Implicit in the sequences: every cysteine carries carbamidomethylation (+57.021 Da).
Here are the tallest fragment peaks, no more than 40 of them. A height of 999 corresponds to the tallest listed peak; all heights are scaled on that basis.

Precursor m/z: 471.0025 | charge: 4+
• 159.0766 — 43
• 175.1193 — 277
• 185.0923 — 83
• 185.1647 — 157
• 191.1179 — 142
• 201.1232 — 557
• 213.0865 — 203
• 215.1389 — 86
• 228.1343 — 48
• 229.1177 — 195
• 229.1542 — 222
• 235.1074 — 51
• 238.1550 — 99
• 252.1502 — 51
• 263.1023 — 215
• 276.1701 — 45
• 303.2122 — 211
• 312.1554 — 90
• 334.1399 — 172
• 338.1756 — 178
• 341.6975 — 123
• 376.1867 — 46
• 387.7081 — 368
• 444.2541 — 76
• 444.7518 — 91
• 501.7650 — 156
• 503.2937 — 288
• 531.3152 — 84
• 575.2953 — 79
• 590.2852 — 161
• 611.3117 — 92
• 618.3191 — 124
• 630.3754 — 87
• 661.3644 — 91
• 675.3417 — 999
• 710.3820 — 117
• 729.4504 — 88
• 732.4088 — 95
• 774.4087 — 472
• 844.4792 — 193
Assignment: FKQVSAAFDIVGDAEKR
Probability: 0.99
Other possibilities: none found
Modifications: none | Molecular formula: C84H133N23O26 | Mass error: +0.9 ppm | Intensity explained: 70% | Cleavages seen: 11 of 16
Fragment assignments: int SA 159.08; y(1) 175.12; int DI-CO 201.12; int QV 228.13; int DI 229.12; int FD-CO 235.11; b(4)^2 252.15; int FD 263.10; b(2) 276.17; y(2) 303.21; int AFD 334.14; y(6)^2 338.18; int FDI 376.19; y(7)^2 387.71; y(8)^2 444.25; y(9)^2 501.77; b(4) 503.29; y(10)^2 575.30; y(5) 618.32; b(6) 661.36; y(6) 675.34; b(7) 732.41; y(7) 774.41

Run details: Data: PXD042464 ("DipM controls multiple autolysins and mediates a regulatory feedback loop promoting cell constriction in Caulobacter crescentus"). Biological source: Caulobacter vibrioides. Experimental condition: strain: NA1000 derivative; material: cells; extract: anti-FLAG co-immunoprecipitation after formaldehyde crosslinking. The enzyme used for digestion was trypsin. Fragment spectra were generated by HCD and measured on Q Exactive Plus.